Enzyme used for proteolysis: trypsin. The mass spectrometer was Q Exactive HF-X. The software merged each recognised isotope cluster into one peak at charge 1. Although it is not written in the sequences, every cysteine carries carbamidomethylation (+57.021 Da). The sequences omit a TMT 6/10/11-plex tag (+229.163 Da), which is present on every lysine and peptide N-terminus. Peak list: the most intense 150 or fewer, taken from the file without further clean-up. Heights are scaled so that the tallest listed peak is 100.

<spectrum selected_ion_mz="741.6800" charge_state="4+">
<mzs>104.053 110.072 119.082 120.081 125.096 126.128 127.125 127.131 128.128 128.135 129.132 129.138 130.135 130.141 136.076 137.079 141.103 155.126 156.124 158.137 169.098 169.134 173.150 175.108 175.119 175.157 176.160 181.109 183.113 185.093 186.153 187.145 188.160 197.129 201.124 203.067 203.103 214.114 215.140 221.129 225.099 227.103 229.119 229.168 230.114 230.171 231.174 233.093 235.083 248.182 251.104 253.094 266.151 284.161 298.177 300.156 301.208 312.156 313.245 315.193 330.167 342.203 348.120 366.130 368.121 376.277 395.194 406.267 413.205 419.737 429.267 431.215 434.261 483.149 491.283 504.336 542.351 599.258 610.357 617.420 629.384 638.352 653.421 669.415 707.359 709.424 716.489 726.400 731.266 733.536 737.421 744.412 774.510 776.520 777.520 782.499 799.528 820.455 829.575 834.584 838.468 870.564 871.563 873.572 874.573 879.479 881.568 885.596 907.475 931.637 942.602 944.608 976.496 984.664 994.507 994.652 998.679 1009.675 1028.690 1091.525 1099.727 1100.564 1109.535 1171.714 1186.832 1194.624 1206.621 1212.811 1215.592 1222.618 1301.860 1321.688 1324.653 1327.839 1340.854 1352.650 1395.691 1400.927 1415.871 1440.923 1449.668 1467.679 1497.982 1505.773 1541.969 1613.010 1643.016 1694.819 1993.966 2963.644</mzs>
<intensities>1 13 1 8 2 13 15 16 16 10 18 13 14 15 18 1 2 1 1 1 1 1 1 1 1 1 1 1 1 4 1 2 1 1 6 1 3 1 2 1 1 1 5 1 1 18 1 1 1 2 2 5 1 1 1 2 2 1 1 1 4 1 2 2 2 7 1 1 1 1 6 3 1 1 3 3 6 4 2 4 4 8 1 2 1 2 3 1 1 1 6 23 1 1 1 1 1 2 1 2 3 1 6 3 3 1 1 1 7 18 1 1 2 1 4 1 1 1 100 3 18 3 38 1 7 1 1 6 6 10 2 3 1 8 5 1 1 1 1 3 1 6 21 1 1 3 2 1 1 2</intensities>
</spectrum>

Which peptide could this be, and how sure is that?
AQLSDYSDIVTTLDLAPPTKK (99%)

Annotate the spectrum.
126.128 (tag reporter), 127.125 (tag reporter), 127.131 (tag reporter), 128.128 (tag reporter), 128.135 (tag reporter), 129.132 (tag reporter), 129.138 (tag reporter), 130.135 (tag reporter), 130.141 (tag reporter), 136.076 (imm Y), 137.079 (imm Y iso1), 141.103 (int. AP-CO), 169.098 (int. AP), 175.108 (int. TT-CO), 183.113 (int. LS-H2O), 185.093 (int. TT-H2O), 187.145 (int. TL-CO), 197.129 (int. TL-H2O), 201.124 (int. LS), 203.067 (int. SD), 203.103 (int. TT), 215.140 (int. TL), 229.119 (int. DI), 230.171 (tag ion), 231.174 (tag ion iso1), 233.093 (int. YS-H2O), 251.104 (int. YS), 266.151 (int. APP), 300.156 (int. DLA), 301.208 (b1), 312.156 (int. TLD-H2O), 330.167 (int. TLD), 342.203 (int. LDL), 348.120 (int. SDY-H2O), 366.130 (int. SDY), 376.277 (y1), 429.267 (b2), 431.215 (int. TTLD), 542.351 (b3), 629.384 (b4), 653.421 (int. PPTK), 726.400 (b5-H2O), 733.536 (y2), 737.421 (precursor-NH3++++), 744.412 (b5), 834.584 (y3), 879.479 (a6), 907.475 (b6), 931.637 (y4), 976.496 (b7-H2O), 994.507 (b7), 1028.690 (y5), 1091.525 (b8-H2O), 1099.727 (y6), 1109.535 (b8), 1194.624 (a9), 1212.811 (y7), 1222.618 (b9), 1321.688 (b10), 1327.839 (y8), 1440.923 (y9), 1505.773 (b12-H2O), 1541.969 (y10), 1643.016 (y11)